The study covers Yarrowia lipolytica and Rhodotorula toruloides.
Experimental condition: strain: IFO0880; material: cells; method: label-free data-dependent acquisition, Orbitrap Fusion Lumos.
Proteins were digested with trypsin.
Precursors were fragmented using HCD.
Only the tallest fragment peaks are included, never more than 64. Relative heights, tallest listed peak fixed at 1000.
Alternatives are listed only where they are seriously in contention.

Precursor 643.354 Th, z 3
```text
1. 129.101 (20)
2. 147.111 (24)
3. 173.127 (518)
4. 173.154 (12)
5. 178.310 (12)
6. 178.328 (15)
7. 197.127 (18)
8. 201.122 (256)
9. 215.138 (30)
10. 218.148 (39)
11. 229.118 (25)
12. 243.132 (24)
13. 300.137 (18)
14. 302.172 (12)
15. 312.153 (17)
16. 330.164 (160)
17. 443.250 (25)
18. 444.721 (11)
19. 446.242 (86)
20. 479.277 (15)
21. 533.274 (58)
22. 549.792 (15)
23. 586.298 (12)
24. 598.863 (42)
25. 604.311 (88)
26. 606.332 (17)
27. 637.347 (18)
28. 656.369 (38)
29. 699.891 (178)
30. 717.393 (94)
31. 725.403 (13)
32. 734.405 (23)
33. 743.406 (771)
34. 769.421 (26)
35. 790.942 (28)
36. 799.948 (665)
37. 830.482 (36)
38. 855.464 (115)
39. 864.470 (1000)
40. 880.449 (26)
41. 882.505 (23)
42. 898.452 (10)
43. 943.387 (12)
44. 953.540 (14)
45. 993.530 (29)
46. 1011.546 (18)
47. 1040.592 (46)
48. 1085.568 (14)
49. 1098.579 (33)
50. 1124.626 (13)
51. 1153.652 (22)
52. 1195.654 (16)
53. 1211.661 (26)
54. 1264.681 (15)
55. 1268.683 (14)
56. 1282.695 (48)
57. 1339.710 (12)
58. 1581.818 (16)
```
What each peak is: {"864.47": "y16++", "743.41": "y14++", "799.95": "y15++", "173.13": "a2", "201.12": "b2", "699.89": "y13++", "330.16": "b3", "855.46": "y16-H2O++", "717.39": "y7", "604.31": "y6", "446.24": "y4", "533.27": "y5", "598.86": "y11++", "218.15": "y2", "656.37": "y12++", "830.48": "y8", "1098.58": "b10", "215.14": "int(LE-CO)", "790.94": "y15-H2O++", "1211.66": "b11", "443.25": "b4", "147.11": "y1", "243.13": "int(LE)", "734.41": "y14-H2O++", "129.10": "y1-H2O", "300.14": "int(PMA)", "637.35": "p-H2O+++", "312.15": "b3-H2O", "606.33": "b11++", "549.79": "b10++", "302.17": "a3", "586.30": "y6-H2O", "444.72": "b8++"}
Sequence: SLELSSDRPIILASPMAK (0.99)
Chemical formula: C84H146N22O27S; Share of listed intensity explained: 90%; Observed mass: 1927.040 Da; Peptide ends: one end was not made by the enzyme; Order not shown by the fragments: S1-L2, P9-I10, P15-M16